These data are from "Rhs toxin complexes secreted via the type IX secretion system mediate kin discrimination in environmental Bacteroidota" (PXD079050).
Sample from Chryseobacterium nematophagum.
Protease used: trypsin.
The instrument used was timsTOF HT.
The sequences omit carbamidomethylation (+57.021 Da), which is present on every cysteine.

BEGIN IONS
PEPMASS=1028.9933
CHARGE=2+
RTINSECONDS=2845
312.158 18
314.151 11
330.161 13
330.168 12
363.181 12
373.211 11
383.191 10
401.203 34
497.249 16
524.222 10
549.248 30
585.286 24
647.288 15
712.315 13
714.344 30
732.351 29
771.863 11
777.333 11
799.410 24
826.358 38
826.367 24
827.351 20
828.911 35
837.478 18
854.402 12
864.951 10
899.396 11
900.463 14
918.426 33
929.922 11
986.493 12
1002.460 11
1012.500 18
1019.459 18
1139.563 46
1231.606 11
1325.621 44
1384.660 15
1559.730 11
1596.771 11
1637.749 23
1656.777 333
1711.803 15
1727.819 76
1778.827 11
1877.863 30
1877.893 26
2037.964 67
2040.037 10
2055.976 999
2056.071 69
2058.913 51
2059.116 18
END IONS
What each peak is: 312.158 b3-H2O | 330.168 b3 | 363.181 y3 | 383.191 b4-H2O | 401.203 b4 | 549.248 y5 | 585.286 b6 | 712.315 y6 | 714.344 b7-H2O | 732.351 b7 | 771.863 y14-NH3^2 | 826.358 y7 | 918.426 b9 | 1139.563 y10 | 1231.606 b12 | 1325.621 y12 | 1559.730 y14 | 1656.777 y15 | 1727.819 y16
Call: LSEAPSFGESILNYDAESK (confidence 0.99)
Calculated mass: 2055.9637 Da; Share of listed intensity explained: 33%; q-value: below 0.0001; Taxon: Chryseobacterium nematophagum; Observed mass: 2055.972 Da; Residues the ladder does not order: L1-E3, G8-E9, S10-L12, D15-A16, E17-K19